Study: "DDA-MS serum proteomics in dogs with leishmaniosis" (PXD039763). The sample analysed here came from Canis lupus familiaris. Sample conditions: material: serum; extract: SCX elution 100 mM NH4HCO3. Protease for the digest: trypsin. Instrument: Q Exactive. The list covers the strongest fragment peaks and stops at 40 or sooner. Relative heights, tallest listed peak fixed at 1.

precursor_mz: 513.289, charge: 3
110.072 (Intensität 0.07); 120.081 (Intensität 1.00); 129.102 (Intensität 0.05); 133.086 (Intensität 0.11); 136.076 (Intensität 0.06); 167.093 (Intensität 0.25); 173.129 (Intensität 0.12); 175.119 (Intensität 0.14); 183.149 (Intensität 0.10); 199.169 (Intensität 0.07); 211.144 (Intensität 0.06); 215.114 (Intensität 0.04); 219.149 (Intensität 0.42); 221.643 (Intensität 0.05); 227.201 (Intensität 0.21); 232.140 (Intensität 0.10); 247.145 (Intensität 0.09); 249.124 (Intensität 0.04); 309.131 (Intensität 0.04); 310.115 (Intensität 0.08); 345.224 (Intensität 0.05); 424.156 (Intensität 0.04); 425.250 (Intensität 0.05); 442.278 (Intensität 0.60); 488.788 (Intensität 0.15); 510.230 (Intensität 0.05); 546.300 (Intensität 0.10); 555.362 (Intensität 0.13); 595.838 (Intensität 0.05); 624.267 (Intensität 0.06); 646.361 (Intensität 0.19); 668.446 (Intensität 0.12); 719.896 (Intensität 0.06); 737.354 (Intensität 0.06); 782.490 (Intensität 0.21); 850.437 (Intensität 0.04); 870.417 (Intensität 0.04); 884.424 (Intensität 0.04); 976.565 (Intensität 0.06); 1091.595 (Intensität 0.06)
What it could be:
  VFTVDH[+57.0215]NLLPIGR 90%
Mods: carbamidomethylation on H6 | Formula: C70H112N20O19 | Calculated mass: 1536.8413 Da | Share of listed intensity explained: 79% | Backbone bonds with an ion: 12 of 12 | From protein: Complement C3 (C3, A0A8C0NYP3) | Location: 198-210 | Order taken from the database: none
Peak annotations:
120.081 imm. F
442.278 y4
219.149 a2
782.490 y7
646.361 y11^2
488.788 y8^2
175.119 y1
555.362 y5
668.446 y6
546.300 y9^2
183.149 int. LP-28
232.140 y2
247.145 b2
310.115 int. DH[+57.0215]
110.072 imm. H
719.896 y12^2
211.144 int. LP
976.565 y8
1091.595 y9
221.643 y4^2
595.838 y10^2
345.224 y3
425.250 y4-17
510.230 int. TVDH[+57.0215]
870.417 b7
424.156 int. DH[+57.0215]N
309.131 int. H[+57.0215]N
215.114 y2-17
249.124 int. FT